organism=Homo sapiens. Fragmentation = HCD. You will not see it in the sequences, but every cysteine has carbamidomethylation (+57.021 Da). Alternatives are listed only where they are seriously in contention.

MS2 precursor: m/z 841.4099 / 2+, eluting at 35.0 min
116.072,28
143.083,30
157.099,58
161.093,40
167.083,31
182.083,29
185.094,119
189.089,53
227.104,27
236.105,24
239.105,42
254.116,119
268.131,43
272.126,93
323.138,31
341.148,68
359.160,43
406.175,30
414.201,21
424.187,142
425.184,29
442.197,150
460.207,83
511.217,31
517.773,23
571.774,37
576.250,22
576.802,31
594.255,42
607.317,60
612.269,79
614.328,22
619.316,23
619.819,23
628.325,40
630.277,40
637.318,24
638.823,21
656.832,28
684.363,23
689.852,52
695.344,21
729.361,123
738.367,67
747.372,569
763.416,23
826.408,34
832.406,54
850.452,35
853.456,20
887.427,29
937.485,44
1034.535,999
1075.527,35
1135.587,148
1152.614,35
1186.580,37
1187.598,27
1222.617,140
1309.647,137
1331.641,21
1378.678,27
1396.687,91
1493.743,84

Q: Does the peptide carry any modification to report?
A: Negative.

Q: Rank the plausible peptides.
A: STPSSSTPSSRPASLGY (very high, 99%)

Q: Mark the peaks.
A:
  182.08 y1
  239.11 y2
  607.32 y6
  763.42 y7
  850.45 y8
  937.49 y9
  1034.54 y10
  517.77 y10++
  1135.59 y11
  1222.62 y12
  1309.65 y13
  1396.69 y14
  1493.74 y15
  747.37 y15++
  189.09 b2
  460.21 b5
  1378.68 y14-H2O
  738.37 y15-H2O++
  268.13 b3-H2O
  442.20 b5-H2O
  630.28 b7-H2O
  161.09 a2
  832.41 parent-H2O++
  157.10 int PS-CO
  167.08 int PS-H2O
  185.09 int PS
  254.12 int PSS-H2O
  272.13 int PSS
  359.16 int PSSS

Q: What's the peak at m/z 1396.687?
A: That peak, m/z 1396.687, is y14: the last 14 residues (SSSTPSSRPASLGY), charge 1+.